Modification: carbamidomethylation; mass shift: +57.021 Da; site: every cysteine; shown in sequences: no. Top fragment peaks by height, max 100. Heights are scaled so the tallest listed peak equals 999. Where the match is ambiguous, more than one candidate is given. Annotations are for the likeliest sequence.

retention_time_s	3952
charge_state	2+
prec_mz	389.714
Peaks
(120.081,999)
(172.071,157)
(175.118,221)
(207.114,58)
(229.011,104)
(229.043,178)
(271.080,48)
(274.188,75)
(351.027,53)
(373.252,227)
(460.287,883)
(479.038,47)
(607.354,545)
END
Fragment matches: 175.118 (y1 +R) | 274.188 (y2 +V) | 607.354 (y5 +SVF) | 172.071 (b2 +NG) | 120.081 (imm F)
Call: NGSVFVR
How sure: 95%
Molecular formula: C34H55N11O10
Monoisotopic mass: 777.4133 Da
Explained intensity: 56%
Bond coverage: 3 of 6
Precursor neutral mass: 777.413 Da

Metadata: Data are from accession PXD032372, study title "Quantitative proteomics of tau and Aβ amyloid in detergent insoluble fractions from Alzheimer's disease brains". The material is from Homo sapiens. Sample details: material: frontal cortex; clinical group: Alzheimer's disease. Digestion: trypsin. The peptide ions were fragmented by HCD; the mass spectrometer was Orbitrap Eclipse.